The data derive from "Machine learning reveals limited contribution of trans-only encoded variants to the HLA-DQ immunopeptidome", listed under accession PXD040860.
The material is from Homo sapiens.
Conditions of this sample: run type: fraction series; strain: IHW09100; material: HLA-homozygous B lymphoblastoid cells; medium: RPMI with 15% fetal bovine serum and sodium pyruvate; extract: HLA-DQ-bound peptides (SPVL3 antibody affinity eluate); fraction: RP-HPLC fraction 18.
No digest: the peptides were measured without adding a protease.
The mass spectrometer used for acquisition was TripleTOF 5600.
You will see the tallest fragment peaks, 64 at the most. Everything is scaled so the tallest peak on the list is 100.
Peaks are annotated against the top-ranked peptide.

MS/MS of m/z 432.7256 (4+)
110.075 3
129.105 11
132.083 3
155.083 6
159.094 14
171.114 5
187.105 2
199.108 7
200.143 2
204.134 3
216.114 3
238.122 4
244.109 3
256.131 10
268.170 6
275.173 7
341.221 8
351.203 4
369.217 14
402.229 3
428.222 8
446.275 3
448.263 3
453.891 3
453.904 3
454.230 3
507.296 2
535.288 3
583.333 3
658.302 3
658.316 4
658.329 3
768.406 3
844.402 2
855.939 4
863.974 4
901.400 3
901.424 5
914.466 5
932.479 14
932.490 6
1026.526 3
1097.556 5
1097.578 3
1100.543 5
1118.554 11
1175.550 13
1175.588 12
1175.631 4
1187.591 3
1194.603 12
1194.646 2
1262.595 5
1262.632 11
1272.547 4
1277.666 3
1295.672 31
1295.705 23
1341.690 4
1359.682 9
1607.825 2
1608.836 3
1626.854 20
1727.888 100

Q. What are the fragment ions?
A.
159.094  Imm-W
171.114  a2
187.105  y2-NH3
199.108  b2
204.134  y2
238.122  b3-H2O
256.131  b3
275.173  y3
341.221  a4
351.203  b4-H2O
369.217  b4
402.229  y7^2
428.222  precursor-H2O^4
448.263  b5-H2O
453.891  y12^3
454.230  y12^3 isotope
535.288  b6-H2O
914.466  y8-H2O
932.479  y8
1100.543  y9-H2O
1118.554  y9
1175.588  y10
1262.595  y11
1359.682  y12
1608.836  y15-H2O
1626.854  y15
1727.888  precursor

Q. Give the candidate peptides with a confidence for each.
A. TPGLPSGWEERKDAKG
Confidence in the match: 99%